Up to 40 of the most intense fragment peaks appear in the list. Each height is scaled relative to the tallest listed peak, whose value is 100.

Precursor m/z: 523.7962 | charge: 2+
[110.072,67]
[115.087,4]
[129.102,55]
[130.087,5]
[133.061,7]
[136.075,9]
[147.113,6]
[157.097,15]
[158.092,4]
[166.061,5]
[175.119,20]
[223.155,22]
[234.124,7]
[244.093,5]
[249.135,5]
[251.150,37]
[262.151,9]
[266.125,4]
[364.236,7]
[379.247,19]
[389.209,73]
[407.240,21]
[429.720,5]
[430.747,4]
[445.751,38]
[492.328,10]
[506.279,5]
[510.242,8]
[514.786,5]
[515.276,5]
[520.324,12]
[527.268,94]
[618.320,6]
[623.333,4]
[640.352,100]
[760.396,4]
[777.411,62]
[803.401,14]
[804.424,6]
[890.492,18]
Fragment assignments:
640.35 y5
527.27 y4
389.21 y6++
110.07 imm H
777.41 y6
129.10 a2
445.75 y7++
251.15 int. LH
223.16 int. LH-CO
407.24 b4
175.12 y1
379.25 a4
890.49 y7
157.10 b2
520.32 b5
492.33 a5
262.15 y2
510.24 y4-NH3
364.24 int. LHL
514.79 precursor-H2O++
158.09 y1-NH3
266.13 int. HQ
Candidate: GVLHLHQSR
Match confidence: 0.99
Mods: none; Bond coverage: 6 of 8; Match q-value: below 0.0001; From protein: Sodium-dependent dopamine transporter (Slc6a3, Q61327); Neutral mass: 1045.578 Da; Order not shown by the fragments: G1-V2, H6-Q7

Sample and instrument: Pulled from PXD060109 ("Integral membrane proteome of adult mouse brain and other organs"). The material is from Mus musculus. Recorded for this sample: genotype: wild type; material: forebrain; extract: integral membrane fraction (carbonate-extracted); time: adult. Enzyme used for proteolysis: trypsin.